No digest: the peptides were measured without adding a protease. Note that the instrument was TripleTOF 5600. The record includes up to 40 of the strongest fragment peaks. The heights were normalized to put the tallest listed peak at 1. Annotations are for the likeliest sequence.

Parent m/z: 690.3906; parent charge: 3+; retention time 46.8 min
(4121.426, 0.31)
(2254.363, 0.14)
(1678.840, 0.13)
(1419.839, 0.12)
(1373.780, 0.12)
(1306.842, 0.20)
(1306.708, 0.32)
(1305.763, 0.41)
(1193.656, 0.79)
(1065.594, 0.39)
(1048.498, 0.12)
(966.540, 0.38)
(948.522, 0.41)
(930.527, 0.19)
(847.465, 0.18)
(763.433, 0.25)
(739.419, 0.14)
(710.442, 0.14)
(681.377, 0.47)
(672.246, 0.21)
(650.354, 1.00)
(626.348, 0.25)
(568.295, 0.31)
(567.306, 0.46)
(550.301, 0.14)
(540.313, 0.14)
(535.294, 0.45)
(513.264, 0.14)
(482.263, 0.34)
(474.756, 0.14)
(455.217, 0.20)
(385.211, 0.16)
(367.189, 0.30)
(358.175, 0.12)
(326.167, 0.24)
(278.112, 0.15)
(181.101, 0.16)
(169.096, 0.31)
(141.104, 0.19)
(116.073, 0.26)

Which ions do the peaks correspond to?
116.073 is y1, 169.096 is y2-H2O, 367.189 is y4-H2O, 385.211 is y4, 455.217 is internal-PLDE, 482.263 is y5, 513.264 is internal-PSTVQ, 535.294 is y6-H2O, 540.313 is a5, 550.301 is b5-H2O, 568.295 is b5, 626.348 is internal-PSTVQL, 650.354 is y7, 681.377 is b6, 763.433 is y8, 847.465 is b8-H2O, 948.522 is b9-H2O, 966.540 is b9, 1065.594 is b10, 1193.656 is b11, 1306.708 is b12, 1419.839 is b13

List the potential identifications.
LPLDELPSTVQLLPAPTPAP, 0.99

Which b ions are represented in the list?
b5, b6, b9, b10, b11, b12 and b13.